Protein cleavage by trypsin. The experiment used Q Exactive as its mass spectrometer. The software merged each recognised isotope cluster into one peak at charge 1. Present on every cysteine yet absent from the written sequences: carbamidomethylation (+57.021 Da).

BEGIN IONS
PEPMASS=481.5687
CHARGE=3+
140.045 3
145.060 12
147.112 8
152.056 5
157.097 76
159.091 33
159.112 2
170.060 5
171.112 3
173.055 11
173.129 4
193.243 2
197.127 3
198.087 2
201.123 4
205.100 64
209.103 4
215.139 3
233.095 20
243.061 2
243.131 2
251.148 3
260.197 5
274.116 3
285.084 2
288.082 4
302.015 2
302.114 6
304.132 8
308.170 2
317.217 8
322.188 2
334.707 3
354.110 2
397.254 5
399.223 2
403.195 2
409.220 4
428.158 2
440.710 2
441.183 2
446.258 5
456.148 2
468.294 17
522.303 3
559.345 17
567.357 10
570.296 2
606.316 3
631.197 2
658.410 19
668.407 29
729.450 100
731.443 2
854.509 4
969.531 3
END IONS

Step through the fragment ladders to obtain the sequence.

At charge 3+, a precursor m/z of 481.5687 gives a neutral mass of 1441.684 Da.

y series | from C-terminus | start H2O + H+ (19.018):
y1 147.112: +128.094 = K
y2 260.197: +113.085 = L/I
y3 397.254: +137.057 = H
y4 468.294: +71.040 = A
y5 567.357: +99.063 = V
y6 668.407: +101.050 = T
y8 854.509: +186.102 = tentatively S + V, order unknown
y9 969.531: +115.022 = D
Delta (MH+ - last y): 473.16 = residues left unassigned

b ladder as read from the N-terminus, with a proton (1.007) as the base:
b2 173.055: +172.048 = tentatively D + G, order unknown
b3 288.082: +115.027 = D

Given the precursor mass, the b ion at 288.082 and the y ion at 969.531 break bonds that are 186.09 apart: W

From these steps alone: <172.048>DWD<186.102>TVAHLK. Any L could be I.

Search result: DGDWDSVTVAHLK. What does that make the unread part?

- DG: calculated 172.048, observed 172.048
- SV: calculated 186.100, observed 186.102
The whole peptide comes to 1441.684 Da, against 1441.684 measured.

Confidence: 0.99
Fragment matches: 147.112 y1 | 260.197 y2 | 397.254 y3 | 468.294 y4 | 567.357 y5 | 668.407 y6 | 334.707 y6 2+ | 854.509 y8 | 969.531 y9 | 173.055 b2 | 288.082 b3 | 456.148 b4-H2O | 145.060 a2 | 308.170 VAH internal | 322.188 AHL internal | 409.220 TVAH internal | 159.091 Imm-W